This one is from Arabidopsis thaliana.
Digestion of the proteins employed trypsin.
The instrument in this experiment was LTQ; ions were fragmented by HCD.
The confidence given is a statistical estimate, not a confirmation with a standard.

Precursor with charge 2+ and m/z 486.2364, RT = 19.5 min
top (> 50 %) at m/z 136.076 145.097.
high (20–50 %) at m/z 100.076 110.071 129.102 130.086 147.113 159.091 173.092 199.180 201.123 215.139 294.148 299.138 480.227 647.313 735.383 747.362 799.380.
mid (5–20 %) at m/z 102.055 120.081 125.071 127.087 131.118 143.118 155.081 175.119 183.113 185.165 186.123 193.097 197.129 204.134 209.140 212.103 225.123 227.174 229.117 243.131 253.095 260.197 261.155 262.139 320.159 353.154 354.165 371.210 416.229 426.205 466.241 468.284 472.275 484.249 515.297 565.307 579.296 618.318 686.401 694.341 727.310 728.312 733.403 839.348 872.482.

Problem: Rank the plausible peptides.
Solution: ATGYVWM(+15.99)K
How sure: firm, 99%

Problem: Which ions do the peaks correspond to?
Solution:
mz,ion
136.076,immonium Y
145.097,a2
129.102,y1-H2O
147.113,y1
173.092,b2
735.383,y6-CH4SO
480.227,y3
294.148,y2
799.380,y6
130.086,y1-NH3
159.091,immonium W
579.296,y4
212.103,b3-H2O
416.229,y3-CH4SO
155.081,b2-H2O
515.297,y4-CH4SO
320.159,internal GYV

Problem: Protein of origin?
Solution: T19F6.7 protein (T19F6.7, O22978), residues 56 to 63.

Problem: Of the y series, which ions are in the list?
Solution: y1, y2, y3, y4 and y6.

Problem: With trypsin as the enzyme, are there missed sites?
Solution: Missed cleavages: none.